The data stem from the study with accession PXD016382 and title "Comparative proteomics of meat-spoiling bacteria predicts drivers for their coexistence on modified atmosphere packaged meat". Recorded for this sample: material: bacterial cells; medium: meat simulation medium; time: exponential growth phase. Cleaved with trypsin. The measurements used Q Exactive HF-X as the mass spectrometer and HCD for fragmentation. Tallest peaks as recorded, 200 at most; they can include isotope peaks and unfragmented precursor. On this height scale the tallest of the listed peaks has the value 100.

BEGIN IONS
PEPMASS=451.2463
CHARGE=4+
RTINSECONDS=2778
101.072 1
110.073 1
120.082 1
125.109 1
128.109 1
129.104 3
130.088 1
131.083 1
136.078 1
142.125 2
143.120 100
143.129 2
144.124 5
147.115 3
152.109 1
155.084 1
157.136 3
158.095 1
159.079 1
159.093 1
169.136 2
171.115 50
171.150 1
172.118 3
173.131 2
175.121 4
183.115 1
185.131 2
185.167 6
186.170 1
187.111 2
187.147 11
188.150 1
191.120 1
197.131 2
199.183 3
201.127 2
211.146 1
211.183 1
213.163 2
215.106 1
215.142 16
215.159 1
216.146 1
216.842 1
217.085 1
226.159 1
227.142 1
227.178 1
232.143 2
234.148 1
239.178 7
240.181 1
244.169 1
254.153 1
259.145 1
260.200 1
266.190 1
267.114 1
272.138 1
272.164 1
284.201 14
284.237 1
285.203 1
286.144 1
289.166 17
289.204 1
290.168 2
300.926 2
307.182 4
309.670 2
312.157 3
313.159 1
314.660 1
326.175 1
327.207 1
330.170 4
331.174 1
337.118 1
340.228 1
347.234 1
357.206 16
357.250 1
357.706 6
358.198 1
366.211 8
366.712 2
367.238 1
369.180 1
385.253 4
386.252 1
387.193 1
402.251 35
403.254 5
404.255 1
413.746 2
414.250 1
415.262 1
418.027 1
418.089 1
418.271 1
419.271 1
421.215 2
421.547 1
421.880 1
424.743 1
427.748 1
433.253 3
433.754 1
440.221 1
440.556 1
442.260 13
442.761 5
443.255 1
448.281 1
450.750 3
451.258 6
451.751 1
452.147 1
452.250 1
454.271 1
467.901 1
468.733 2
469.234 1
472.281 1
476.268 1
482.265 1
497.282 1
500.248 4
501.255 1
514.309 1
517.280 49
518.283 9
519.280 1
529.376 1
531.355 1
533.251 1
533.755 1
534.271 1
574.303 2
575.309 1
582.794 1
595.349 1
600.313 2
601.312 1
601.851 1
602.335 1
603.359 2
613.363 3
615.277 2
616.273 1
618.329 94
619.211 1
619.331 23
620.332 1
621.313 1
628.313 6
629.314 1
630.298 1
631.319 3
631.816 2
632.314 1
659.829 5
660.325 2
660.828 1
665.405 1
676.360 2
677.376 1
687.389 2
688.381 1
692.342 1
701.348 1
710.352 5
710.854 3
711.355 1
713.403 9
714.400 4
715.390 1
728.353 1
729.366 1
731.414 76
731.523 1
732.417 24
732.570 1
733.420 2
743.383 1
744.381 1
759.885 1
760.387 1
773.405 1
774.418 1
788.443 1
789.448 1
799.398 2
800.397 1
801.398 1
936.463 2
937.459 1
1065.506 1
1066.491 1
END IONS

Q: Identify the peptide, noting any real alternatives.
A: VAIVTGPVEHAIN[Deamidated]GMHR
Match probability: 98%

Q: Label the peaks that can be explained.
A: 175.121 y1 | 500.248 y4 | 615.277 y5 | 728.353 y6 | 799.398 y7 | 936.463 y8 | 468.733 y8²⁺ | 1065.506 y9 | 533.251 y9²⁺ | 582.794 y10²⁺ | 631.319 y11²⁺ | 421.215 y11³⁺ | 659.829 y12²⁺ | 440.221 y12³⁺ | 710.352 y13²⁺ | 759.885 y14²⁺ | 171.115 b2 | 284.201 b3 | 158.095 y1-NH3 | 701.348 y13-H2O²⁺ | 266.190 b3-H2O | 143.120 a2 | 254.153 int(GPV) | 286.144 int(IN[Deamidated]G) | 326.175 int(PVE) | 385.253 int(AIVT) | 534.271 int(PVEHA) | 110.073 imm. H | 144.124 a2 M+1 | 172.118 b2 M+1 | 285.203 b3 M+1 | 421.547 y11³⁺ M+1 | 440.556 y12³⁺ M+1 | 469.234 y8²⁺ M+1 | 501.255 y4 M+1 | 631.816 y11²⁺ M+1 | 632.314 y11²⁺ M+2 | 660.325 y12²⁺ M+1 | 660.828 y12²⁺ M+2 | 710.854 y13²⁺ M+1 | 711.355 y13²⁺ M+2 | 760.387 y14²⁺ M+1 | 800.397 y7 M+1 | 801.398 y7 M+2 | 937.459 y8 M+1

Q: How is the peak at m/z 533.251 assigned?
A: The ion y9²⁺ accounts for m/z 533.251: the last 9 residues (EHAINGMHR), charge 2+.

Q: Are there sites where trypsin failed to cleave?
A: Missed sites: 0.

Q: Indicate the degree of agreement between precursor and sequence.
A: m/z calculated: 451.2399. Resulting error: +14.2 ppm.